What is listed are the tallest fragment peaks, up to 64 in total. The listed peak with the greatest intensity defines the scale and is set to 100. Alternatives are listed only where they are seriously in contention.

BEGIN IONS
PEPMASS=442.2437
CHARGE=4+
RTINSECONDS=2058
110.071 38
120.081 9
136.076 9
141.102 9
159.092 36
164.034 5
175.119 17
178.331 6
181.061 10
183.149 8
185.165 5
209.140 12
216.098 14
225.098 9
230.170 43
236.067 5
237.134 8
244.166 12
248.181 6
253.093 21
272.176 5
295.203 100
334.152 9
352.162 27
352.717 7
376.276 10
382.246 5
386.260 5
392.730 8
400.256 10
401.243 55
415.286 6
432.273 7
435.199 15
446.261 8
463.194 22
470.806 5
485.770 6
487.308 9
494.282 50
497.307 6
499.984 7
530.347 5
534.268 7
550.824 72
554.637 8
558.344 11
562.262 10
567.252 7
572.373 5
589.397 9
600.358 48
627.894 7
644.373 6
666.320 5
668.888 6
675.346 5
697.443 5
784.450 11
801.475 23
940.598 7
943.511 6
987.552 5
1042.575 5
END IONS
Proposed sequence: SQVDHVIWPDGK[TMT6plex]R (prob. 99%)
Modified residues: a TMT 6/10/11-plex tag on K12; Elemental formula: C76[13C]4H125N22[15N]O22; Calculated monoisotopic mass: 1764.9474 Da; Error: -1.0 ppm; Backbone bonds with an ion: 9 of 12; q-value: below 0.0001; Neutral mass: 1764.946 Da; Residues the ladder does not order: S1-Q2, V3-D4, G11-K12
Peak annotations: imm H (110.071); imm W (159.092); y1+ (175.119); internal-HV-CO (209.140); b2+ (216.098); internal-DH-CO (225.098); tag ion (230.170); internal-HV (237.134); internal-DH (253.093); y3++ (295.203); internal-VDH (352.162); y4++ (352.717); y5-NH3++ (392.730); y5++ (401.243); internal-GK[TMT6plex] (415.286); y9+++ (446.261); y6-NH3++ (485.770); y6++ (494.282); y7++ (550.824); b5+ (567.252); y3-NH3+ (572.373); y3+ (589.397); y8++ (600.358); b6+ (666.320); y9++ (668.888); y5-NH3+ (784.450); y5+ (801.475); y6+ (987.552)

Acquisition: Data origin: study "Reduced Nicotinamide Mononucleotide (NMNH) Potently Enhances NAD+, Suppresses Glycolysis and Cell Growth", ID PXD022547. Material from Homo sapiens was analysed. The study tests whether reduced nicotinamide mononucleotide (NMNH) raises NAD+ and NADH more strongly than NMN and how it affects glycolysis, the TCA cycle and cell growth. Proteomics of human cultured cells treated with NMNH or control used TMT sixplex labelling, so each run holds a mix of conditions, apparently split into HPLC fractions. Sample details: material: cultured cells. The protease here was trypsin. Data were collected with HCD fragmentation on Orbitrap Fusion Lumos.